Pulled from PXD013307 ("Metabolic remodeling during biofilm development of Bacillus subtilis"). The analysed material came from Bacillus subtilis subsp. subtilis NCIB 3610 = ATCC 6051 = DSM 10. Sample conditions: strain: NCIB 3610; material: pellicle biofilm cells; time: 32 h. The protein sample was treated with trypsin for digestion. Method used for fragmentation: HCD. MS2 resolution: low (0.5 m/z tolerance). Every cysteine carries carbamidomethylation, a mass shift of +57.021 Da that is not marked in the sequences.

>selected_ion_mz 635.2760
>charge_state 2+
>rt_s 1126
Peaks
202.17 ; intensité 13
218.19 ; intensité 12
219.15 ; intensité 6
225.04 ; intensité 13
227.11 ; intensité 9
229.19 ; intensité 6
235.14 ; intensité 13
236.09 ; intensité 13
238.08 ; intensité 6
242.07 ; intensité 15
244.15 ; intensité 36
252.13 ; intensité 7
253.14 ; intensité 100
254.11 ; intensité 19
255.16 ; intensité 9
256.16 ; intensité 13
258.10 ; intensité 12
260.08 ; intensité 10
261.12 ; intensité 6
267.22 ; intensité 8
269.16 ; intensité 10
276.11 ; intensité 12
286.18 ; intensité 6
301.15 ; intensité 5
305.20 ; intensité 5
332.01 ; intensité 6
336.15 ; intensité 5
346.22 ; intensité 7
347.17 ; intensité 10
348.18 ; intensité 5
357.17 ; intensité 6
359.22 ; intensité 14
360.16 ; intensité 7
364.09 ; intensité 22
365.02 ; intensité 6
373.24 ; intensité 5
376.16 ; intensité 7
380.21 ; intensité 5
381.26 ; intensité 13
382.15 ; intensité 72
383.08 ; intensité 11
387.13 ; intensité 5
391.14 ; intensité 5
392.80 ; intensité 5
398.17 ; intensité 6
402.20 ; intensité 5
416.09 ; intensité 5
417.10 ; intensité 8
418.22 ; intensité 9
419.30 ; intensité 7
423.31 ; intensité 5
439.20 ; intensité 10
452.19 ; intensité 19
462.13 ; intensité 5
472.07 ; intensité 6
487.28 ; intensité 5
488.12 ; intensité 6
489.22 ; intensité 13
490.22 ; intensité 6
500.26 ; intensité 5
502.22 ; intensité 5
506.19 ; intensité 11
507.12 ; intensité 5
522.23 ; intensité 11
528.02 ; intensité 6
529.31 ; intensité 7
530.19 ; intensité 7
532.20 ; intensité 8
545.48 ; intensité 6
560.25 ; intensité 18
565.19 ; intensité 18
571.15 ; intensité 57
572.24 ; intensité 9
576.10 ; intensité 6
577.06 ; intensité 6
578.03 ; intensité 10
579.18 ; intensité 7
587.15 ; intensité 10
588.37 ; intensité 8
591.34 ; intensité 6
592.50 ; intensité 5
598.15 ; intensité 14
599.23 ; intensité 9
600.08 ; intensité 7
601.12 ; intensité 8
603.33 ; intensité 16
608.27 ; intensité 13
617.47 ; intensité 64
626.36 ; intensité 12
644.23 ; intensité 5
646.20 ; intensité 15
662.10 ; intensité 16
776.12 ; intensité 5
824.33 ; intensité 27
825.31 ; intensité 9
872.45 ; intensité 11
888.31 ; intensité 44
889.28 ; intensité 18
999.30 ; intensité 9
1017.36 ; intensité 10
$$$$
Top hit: DHEPEPAM(+15.99)AEK
ID confidence: firm
Elemental formula: C52H80N14O21S
Calculated monoisotopic mass: 1268.5343 Da
Error: +2.5 ppm
Matched intensity: 34%
Protein: Dipeptide-binding protein DppE (dppE, P26906)
Position in protein: 84-94
Taxon: Bacillus subtilis
Neutral mass: 1268.537 Da
Residues whose order the peaks leave open: P4-E5, A7-M8, E10-K11
Annotated peaks: 276.11 (y2) | 347.17 (y3) | 565.19 (y5) | 662.10 (y6) | 888.31 (y8) | 1017.36 (y9) | 578.03 (y10^2) | 253.14 (b2) | 382.15 (b3) | 608.27 (b5) | 258.10 (y2-18) | 644.23 (y6-18) | 235.14 (b2-18) | 364.09 (b3-18) | 225.04 (a2) | 626.36 (parent-18^2) | 365.02 (b3-18+i) | 383.08 (b3+i) | 889.28 (y8+i)